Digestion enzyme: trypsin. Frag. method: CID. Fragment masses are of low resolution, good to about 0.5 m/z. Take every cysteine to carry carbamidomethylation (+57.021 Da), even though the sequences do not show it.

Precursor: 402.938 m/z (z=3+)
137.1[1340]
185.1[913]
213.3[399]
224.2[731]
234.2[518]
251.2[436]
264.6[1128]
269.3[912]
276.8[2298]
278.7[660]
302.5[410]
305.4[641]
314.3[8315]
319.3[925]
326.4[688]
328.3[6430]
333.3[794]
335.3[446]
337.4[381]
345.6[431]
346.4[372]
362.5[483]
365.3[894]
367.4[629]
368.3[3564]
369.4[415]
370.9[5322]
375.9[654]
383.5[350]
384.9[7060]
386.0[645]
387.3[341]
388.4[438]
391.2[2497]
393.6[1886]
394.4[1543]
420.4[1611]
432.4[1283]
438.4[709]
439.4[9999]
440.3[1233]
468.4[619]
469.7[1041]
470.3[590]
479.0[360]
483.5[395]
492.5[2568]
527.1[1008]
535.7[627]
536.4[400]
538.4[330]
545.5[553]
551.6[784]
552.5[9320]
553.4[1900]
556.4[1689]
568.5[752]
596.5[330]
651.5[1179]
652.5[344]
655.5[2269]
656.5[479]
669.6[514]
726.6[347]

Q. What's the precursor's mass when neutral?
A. The calculation (m/z − 1.00728) × 3 returns 1205.792 Da.

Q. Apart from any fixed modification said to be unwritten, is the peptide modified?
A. Yes, a heavy SILAC label on K2, a heavy SILAC label on K3 and a heavy SILAC label on K11.

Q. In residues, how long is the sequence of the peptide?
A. 11 residues.

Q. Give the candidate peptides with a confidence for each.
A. SK[Label:13C(6)15N(2)]K[Label:13C(6)15N(2)]PVVLAVNK[Label:13C(6)15N(2)]
Certainty: secure

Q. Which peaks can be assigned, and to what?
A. 439.4 = y(4)+; 552.5 = y(5)+; 384.9 = b(7)++; 328.3 = b(6)++; 368.3 = y(3)+; 492.5 = y(9)++; 276.8 = y(5)++; 655.5 = b(6)+; 553.4 = y(5)+ isotope; 556.4 = b(5)+; 420.4 = b(8)++; 137.1 = y(1)-H2O+; 651.5 = y(6)+; 527.1 = b(10)++; 319.3 = b(6)-H2O++; 269.3 = y(2)+; 224.2 = b(2)+; 326.4 = y(6)++; 278.7 = b(5)++; 656.5 = b(6)+ isotope; 369.4 = y(3)+ isotope; 652.5 = y(6)+ isotope; 538.4 = b(5)-H2O+

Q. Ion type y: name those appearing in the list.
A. y2, y3, y4, y5, y6 and y9.